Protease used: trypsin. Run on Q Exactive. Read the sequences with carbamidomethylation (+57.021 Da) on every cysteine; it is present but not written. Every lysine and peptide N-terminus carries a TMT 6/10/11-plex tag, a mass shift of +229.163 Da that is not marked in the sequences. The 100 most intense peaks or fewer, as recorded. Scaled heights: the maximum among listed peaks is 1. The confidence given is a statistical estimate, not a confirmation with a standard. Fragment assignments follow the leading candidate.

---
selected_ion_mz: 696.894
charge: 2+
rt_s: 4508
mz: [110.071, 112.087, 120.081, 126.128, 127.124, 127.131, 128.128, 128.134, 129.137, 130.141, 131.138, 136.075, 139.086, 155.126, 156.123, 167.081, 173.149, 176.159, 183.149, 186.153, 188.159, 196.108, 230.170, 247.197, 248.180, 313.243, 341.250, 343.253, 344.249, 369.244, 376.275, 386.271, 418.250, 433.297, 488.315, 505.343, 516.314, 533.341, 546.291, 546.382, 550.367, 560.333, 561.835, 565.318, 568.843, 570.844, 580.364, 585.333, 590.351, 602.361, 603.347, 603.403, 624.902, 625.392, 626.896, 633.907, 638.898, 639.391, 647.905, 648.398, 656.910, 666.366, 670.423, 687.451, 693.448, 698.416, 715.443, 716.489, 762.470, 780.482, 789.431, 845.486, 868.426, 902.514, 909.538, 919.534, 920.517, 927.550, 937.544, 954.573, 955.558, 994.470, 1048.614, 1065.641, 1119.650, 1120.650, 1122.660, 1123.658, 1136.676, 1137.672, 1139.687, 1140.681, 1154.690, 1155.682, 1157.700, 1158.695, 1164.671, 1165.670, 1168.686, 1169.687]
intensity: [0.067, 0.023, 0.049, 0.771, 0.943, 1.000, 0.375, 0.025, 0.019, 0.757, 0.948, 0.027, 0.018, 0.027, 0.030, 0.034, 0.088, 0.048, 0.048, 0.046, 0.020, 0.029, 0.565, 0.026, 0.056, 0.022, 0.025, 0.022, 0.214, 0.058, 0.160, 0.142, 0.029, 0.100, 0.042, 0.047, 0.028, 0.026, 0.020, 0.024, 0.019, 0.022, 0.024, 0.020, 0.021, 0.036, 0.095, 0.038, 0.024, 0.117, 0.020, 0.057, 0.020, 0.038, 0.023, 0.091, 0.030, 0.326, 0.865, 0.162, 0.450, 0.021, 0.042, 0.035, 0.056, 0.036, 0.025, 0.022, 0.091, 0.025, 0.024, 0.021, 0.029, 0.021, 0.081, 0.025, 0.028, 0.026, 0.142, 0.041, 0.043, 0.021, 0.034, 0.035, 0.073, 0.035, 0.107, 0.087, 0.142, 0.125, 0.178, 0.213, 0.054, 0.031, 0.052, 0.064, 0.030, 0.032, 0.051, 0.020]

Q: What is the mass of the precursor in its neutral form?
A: 1391.773 Da, calculated as (m/z − 1.00728) × 2.

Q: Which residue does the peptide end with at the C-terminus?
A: The residue is lysine (K).

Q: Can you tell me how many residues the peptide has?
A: 7 residues.

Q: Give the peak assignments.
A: 376.275 [y1 +K], 433.297 [y2 +G], 580.364 [y3 +F], 693.448 [y4 +L], 386.271 [b1 +R], 533.341 [b2 +F], 762.470 [y5-H3PO4], 909.538 [y6-H3PO4], 516.314 [b2-NH3], 602.361 [b3-H3PO4], 715.443 [b4-H3PO4], 919.534 [b6-H3PO4], 505.343 [a2], 647.905 [p-H3PO4^2], 112.087 [imm R-NH3], 120.081 [imm F], 230.170 [tag ion], 126.128 [reporter ion], 127.124 [reporter ion], 127.131 [reporter ion], 128.128 [reporter ion], 128.134 [reporter ion], 129.137 [reporter ion], 130.141 [reporter ion], 131.138 [reporter ion]

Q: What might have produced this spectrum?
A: {"RFS[+79.9663]LFGK": 0.90, "RFS[+79.9663]IFGK": 0.05}

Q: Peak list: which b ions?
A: b1 and b2.

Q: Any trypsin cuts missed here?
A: The sequence shows 1: after R1.